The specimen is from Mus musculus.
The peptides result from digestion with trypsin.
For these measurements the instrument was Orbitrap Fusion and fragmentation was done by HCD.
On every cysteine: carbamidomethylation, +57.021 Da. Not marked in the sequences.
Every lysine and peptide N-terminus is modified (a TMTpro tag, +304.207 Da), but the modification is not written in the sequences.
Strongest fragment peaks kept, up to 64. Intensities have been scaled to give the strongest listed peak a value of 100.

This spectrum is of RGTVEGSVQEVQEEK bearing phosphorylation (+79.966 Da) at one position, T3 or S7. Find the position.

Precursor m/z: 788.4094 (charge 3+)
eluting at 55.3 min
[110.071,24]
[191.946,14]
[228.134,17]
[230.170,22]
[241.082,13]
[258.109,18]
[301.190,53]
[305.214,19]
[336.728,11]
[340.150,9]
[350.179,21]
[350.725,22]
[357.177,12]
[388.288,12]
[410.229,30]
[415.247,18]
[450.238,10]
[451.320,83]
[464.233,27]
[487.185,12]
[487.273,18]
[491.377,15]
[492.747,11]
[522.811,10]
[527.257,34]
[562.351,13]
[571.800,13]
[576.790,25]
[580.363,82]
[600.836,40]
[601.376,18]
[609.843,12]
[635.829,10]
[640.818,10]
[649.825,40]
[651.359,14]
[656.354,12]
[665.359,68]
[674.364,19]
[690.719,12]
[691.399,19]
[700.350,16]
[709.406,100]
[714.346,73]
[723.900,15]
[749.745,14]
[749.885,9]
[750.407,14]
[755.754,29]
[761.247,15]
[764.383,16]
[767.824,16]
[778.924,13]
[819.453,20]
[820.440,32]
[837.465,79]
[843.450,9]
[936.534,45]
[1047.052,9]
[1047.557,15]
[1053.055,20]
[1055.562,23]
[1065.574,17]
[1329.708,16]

The modification resides on T3; written in full, RGT[Phospho]VEGSVQEVQEEK. With the modification on T3 there is a fit to b3^2+ at 350.179, b5^2+ at 464.233 and b6^2+ at 492.747; with it on S7 there is not.

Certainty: 99%
Peak annotations: 709.406 y3 | 451.320 y1 | 580.363 y2 | 837.465 y4 | 714.346 b10^2+ | 665.359 b10-98^2+ | 301.190 b3-98^2+ | 936.534 y5 | 600.836 b9-98^2+ | 649.825 b9^2+ | 527.257 b7-18^2+ | 820.440 y4-17 | 410.229 y4-18^2+ | 755.754 p-98^3+ | 464.233 b5^2+ | 576.790 b8-18^2+ | 350.725 b4-98^2+ | 350.179 b3^2+ | 819.453 y4-18 | 691.399 y3-18 | 305.214 cleaved tag | 601.376 b3-98 | 258.109 int(QE) | 487.273 b7-98^2+ | 415.247 b5-98^2+ | 228.134 int(VQ) | 1065.574 y6 | 1329.708 b10-98 | 1047.557 y6-18 | 562.351 y2-18 | 778.924 b12-98^2+ | 357.177 int(VQE) | 492.747 b6^2+ | 640.818 b9-18^2+ | 843.450 b13-98^2+